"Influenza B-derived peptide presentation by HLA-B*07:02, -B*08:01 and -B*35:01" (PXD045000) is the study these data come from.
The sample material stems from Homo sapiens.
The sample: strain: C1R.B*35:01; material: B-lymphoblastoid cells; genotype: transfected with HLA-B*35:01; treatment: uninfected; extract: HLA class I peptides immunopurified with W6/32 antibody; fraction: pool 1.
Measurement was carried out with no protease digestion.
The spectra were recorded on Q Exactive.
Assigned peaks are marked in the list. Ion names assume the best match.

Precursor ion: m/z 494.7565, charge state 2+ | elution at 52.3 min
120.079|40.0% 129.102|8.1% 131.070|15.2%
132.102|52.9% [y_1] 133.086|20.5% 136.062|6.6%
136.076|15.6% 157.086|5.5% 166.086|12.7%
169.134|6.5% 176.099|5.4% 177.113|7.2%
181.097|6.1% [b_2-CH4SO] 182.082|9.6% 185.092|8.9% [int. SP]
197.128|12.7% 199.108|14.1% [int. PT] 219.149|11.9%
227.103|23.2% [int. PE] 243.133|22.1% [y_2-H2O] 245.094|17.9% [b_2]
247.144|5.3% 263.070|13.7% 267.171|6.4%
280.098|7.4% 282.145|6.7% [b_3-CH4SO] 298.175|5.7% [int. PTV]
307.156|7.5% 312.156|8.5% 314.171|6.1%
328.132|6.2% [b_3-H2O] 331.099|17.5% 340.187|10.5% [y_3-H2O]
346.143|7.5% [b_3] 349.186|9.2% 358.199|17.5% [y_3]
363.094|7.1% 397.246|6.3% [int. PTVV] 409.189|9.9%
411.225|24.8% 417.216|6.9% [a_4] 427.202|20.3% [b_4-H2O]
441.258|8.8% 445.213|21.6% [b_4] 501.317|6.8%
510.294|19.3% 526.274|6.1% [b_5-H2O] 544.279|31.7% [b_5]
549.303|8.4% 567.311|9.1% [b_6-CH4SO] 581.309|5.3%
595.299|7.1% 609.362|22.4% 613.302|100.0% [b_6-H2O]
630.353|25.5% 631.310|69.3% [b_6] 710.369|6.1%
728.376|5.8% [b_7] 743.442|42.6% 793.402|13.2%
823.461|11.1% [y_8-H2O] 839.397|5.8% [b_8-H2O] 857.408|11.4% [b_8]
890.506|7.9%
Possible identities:
  M(+15.99)PTVVSPEL (99%)
Backbone bonds with an ion: 7 of 8; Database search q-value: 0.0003; Protein: 1-phosphatidylinositol 3-phosphate 5-kinase (PIKFYVE, Q9Y2I7); Location: 2063-2071; Protein's organism: Homo sapiens; Measured neutral mass: 987.498 Da; Residues whose order the peaks leave open: M1-P2